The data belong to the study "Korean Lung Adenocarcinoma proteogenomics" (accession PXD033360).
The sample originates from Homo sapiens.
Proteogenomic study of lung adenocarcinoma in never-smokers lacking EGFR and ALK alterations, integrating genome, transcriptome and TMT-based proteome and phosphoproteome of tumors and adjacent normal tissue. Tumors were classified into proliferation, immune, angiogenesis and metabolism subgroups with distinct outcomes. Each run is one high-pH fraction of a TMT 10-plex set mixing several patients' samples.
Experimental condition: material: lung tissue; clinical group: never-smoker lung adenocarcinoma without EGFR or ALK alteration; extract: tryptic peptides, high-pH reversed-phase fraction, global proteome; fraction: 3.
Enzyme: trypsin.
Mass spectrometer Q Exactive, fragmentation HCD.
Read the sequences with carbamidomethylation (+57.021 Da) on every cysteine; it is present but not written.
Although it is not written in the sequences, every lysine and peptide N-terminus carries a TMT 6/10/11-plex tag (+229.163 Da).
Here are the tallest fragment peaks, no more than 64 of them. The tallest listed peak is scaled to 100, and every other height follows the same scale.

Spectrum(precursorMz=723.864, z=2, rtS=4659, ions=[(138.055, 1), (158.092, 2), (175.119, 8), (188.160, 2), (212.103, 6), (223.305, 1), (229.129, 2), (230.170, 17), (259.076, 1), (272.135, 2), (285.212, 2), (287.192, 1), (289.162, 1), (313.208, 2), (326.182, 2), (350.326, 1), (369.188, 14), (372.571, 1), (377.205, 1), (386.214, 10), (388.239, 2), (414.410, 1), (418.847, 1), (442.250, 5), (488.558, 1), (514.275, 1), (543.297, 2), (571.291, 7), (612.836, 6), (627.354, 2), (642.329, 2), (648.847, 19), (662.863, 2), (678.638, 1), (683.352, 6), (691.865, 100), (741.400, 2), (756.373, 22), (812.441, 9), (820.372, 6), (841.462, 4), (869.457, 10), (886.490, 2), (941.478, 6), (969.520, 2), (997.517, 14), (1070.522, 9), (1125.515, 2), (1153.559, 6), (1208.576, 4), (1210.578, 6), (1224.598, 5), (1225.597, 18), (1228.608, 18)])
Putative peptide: M[+15.9949]EEANIQPNR, high, 99%
Cleavages seen: 9 of 9
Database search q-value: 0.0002
Residues whose order the peaks leave open: none
Identified fragments: 158.092 (y1-NH3); 175.119 (y1); 230.170 (intact tag); 272.135 (y2-NH3); 289.162 (y2); 369.188 (y3-NH3); 377.205 (b1); 386.214 (y3); 442.250 (b2-CH4SO); 514.275 (y4); 571.291 (b3-CH4SO); 627.354 (y5); 642.329 (b4-CH4SO); 691.865 (parent-CH4SO++); 741.400 (y6); 756.373 (b5-CH4SO); 812.441 (y7); 820.372 (b5); 869.457 (b6-CH4SO); 941.478 (y8); 997.517 (b7-CH4SO); 1070.522 (y9)